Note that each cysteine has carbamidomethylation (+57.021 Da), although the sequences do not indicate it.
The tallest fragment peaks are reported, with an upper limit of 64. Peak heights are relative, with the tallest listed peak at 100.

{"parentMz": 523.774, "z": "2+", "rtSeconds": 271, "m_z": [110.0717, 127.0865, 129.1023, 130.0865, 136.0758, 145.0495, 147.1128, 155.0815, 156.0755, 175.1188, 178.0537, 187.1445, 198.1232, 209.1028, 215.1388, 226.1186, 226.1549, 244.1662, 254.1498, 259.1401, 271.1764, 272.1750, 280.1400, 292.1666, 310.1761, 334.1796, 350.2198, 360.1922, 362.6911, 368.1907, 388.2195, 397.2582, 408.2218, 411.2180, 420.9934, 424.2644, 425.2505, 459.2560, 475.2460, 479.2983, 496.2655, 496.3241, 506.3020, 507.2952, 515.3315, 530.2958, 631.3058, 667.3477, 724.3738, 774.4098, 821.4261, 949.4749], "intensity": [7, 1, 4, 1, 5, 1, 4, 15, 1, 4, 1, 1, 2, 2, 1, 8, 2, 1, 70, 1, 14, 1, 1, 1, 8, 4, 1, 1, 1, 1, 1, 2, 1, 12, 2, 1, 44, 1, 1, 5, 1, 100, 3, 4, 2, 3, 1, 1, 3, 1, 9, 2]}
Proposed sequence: PGAPGHAASGPK (high, 99%)
Chemical formula: C45H71N15O14; Calculated mass: 1045.5305 Da; Cleavages seen: 10 of 11; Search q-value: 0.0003; Source protein: Uncharacterized protein (CHLRE_10g432450v5, A0A2K3D9Y6); Residues: 677-688; Species: Chlamydomonas reinhardtii; Precursor neutral mass: 1045.533 Da
Peaks accounted for:
ion	m/z
y1 +K	147.1128
y2 +P	244.1662
y4 +SG	388.2195
y5 +A	459.2560
y6 +A	530.2958
y7 +H	667.3477
y7++	334.1796
y8 +G	724.3738
y8++	362.6911
y9 +P	821.4261
y9++	411.2180
y11++ +GA	475.2460
b2 +PG	155.0815
b3 +A	226.1186
y1-H2O	129.1023
y1-NH3	130.0865
y2-H2O	226.1549
a2	127.0865
a3	198.1232
int. HAA	280.1400
imm. H	110.0717

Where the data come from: The sample was taken from Chlamydomonas reinhardtii. Recorded for this sample: strain: 21gr (CC-1690, mt+); genotype: wild type; material: cilia. The peptides come from proteins digested with trypsin. Which instrument and fragmentation? Q Exactive HF and HCD.